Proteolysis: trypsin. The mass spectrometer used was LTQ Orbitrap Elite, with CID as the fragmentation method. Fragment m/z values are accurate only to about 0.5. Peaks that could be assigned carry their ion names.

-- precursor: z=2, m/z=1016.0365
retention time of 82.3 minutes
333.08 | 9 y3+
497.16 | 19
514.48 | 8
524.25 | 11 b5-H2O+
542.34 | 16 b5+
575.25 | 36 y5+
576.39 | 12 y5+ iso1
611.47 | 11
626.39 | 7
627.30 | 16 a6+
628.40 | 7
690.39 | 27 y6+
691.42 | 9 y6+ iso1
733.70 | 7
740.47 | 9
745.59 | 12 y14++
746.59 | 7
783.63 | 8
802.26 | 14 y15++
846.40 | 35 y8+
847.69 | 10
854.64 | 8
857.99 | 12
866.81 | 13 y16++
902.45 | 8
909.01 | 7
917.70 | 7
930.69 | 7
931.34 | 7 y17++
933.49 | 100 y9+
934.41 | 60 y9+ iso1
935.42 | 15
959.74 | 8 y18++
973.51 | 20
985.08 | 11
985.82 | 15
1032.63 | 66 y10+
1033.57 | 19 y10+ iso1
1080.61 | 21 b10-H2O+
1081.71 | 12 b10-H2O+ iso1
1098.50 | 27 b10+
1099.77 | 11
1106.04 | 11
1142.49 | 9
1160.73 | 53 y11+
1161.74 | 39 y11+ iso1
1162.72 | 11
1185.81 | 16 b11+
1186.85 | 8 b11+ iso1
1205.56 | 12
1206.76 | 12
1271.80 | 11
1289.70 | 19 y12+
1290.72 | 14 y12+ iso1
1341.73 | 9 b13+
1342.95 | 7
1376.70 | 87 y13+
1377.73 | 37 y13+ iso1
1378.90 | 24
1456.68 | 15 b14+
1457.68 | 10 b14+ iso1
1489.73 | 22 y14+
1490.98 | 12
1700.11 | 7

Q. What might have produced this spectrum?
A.
- IGEELLSEKVSGVDLETGR (firm)

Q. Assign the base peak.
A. The signal at m/z 933.49 corresponds to y9+, namely the last 9 residues (SGVDLETGR), charge 1+.